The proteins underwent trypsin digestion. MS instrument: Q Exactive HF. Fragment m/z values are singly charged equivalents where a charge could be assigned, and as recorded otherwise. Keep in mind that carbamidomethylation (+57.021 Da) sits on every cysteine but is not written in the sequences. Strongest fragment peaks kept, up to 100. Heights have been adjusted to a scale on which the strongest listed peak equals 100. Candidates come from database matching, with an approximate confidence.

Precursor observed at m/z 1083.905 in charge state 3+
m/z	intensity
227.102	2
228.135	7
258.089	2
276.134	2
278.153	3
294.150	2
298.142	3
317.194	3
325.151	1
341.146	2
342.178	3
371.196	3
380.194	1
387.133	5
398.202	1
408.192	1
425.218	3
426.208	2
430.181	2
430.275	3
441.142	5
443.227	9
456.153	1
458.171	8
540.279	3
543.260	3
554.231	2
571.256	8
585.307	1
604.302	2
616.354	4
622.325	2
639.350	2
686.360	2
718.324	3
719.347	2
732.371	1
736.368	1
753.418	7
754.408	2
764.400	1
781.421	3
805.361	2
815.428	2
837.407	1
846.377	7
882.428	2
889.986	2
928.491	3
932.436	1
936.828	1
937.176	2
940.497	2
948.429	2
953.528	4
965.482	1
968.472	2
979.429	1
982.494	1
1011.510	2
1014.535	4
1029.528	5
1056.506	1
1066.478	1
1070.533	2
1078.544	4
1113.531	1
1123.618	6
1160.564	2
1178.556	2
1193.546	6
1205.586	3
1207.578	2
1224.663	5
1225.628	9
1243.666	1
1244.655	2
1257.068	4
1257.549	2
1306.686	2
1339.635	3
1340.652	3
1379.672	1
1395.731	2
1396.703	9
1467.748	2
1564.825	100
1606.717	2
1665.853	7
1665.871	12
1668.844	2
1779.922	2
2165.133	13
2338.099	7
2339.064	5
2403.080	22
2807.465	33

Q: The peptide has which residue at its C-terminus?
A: Arginine, symbol R.

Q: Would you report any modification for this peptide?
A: No modifications to list.

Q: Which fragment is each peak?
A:
317.19: y3
430.28: y4
616.35: y5
753.42: y6
953.53: y8
1123.62: y10
1224.66: y11
1467.75: y14
1564.83: y15
1665.87: y16
889.99: y17^2
940.50: y18^2
2807.47: y26
228.14: b2
342.18: b3
443.23: b4
540.28: b5
639.35: b6
982.49: b9
1395.73: y26-17^2
325.15: b3-17
425.22: b4-18
622.33: b6-17
837.41: b8-17
965.48: b9-17
1078.54: b10-17
1668.84: b15-17
276.13: int(QF)
341.15: int(PAGD)

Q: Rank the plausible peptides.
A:
1. LNNTPVTNQLQFTLTPAGDTGLTVHWLAAR | very strong

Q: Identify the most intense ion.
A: m/z 1564.825 is due to y15, that is, the last 15 residues (PAGDTGLTVHWLAAR), charge 1+.